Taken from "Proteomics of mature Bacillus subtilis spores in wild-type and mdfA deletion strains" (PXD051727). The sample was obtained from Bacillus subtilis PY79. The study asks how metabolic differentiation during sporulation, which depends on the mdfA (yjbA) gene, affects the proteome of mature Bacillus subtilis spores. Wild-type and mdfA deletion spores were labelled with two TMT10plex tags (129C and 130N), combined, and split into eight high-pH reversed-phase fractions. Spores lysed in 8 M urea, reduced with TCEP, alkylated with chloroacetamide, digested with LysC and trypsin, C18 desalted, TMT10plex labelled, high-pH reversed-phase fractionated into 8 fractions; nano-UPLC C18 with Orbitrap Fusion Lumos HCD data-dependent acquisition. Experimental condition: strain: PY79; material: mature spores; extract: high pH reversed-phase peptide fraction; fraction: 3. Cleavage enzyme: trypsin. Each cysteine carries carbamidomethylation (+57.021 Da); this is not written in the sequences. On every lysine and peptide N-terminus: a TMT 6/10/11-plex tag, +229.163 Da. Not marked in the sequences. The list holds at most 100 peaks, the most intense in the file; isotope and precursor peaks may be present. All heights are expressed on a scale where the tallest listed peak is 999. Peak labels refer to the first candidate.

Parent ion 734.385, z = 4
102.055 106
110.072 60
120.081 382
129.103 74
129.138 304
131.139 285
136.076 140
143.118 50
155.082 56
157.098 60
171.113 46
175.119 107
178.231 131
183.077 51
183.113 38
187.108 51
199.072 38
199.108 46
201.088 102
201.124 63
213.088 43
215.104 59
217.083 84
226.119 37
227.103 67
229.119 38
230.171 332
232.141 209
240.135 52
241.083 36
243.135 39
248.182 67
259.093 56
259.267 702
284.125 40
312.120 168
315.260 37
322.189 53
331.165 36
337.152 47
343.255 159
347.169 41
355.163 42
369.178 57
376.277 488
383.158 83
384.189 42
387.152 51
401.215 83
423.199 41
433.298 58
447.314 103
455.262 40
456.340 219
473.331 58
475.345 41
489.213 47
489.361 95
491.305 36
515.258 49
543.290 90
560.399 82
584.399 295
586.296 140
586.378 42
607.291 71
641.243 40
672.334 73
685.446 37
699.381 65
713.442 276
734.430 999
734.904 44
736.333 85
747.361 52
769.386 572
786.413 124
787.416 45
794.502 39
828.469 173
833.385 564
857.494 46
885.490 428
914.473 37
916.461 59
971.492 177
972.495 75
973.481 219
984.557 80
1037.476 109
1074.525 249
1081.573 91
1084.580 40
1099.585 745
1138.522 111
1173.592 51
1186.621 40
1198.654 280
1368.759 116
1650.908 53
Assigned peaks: 175.119: y1, 232.141: y2, 347.169: y3, 607.291: y5, 736.333: y6, 833.385: y7, 1037.476: y9, 1138.522: y10, 343.255: b1, 456.340: b2, 584.399: b3, 713.442: b4, 828.469: b5, 885.490: b6, 984.557: b7, 1099.585: b8, 1198.654: b9, 1368.759: b11, 543.290: y5-CH4SO, 672.334: y6-CH4SO, 769.386: y7-CH4SO, 973.481: y9-CH4SO, 1074.525: y10-CH4SO, 1173.592: y11-CH4SO, 1081.573: b8-H2O, 315.260: a1, 685.446: a4, 857.494: a6, 387.152: internal N[Deamidated]GVN[Deamidated], 102.055: immonium E, 120.081: immonium F, 230.171: intact tag, 129.138: reporter, 131.139: reporter
Assignment: LLQEN[Deamidated]GVN[Deamidated]VIGISEVTGFPEIM[Oxidation]DGR (highly likely)
Modified residues: deamidation on N5, deamidation on N8 and oxidation on M22
Calculated mass: 2933.4895 Da
Intensity explained: 53%
Bond coverage: 18 of 24
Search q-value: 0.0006
Taxon: Bacillus subtilis
Measured neutral mass: 2933.511 Da